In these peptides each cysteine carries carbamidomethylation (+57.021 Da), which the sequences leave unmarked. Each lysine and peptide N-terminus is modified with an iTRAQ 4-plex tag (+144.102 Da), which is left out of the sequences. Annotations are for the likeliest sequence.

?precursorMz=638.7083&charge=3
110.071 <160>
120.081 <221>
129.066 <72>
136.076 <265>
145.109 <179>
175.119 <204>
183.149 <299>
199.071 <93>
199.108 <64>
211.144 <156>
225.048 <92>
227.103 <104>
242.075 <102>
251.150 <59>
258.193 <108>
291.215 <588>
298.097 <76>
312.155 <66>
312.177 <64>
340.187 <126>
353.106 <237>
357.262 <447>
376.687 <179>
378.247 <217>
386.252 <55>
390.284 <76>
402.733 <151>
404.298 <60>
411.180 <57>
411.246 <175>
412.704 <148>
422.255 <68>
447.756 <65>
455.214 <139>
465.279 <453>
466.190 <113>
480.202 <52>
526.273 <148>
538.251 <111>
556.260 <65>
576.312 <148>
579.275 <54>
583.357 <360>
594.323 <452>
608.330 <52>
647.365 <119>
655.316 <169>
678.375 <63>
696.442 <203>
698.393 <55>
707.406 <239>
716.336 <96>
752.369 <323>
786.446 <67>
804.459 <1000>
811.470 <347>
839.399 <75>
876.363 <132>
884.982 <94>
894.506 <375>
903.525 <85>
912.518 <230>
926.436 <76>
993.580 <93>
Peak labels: y6 (804.459), y1 (291.215), y3 (465.279), y4 (594.323), b2 (357.262), b7-H2O (894.506), b4 (583.357), b6 (811.470), internal PL-CO (183.149), y5 (707.406), b7 (912.518), y2 (378.247), b5 (696.442), intact tag (145.109), internal PL (211.144), y6^2+ (402.733), y4-H2O (576.312), internal PELD (455.214), internal PEL (340.187), b1 (258.193), internal PE (227.103), b8-H2O (993.580), y7 (903.525), y6-H2O (786.446), internal PELDT (556.260), internal PE-CO (199.108)
Leading candidate: LVPELDTVVPLESSK (0.99)
Modifications: only the fixed ones | Calculated monoisotopic mass: 1913.0965 Da | Intensity explained: 61% | Protein match: Propionyl-CoA carboxylase beta chain, mitochondrial (Pccb, Q99MN9) | Position in protein: 300-314 | Neutral mass: 1913.103 Da

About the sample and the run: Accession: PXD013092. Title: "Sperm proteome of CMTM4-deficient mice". Taxonomy: Mus musculus. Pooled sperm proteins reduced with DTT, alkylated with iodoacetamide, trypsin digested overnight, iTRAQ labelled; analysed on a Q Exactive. Experimental condition: material: sperm; itraq mix: Cmtm4 knockout and wild type. Digestion of the proteins employed trypsin. For these measurements the instrument was Q Exactive.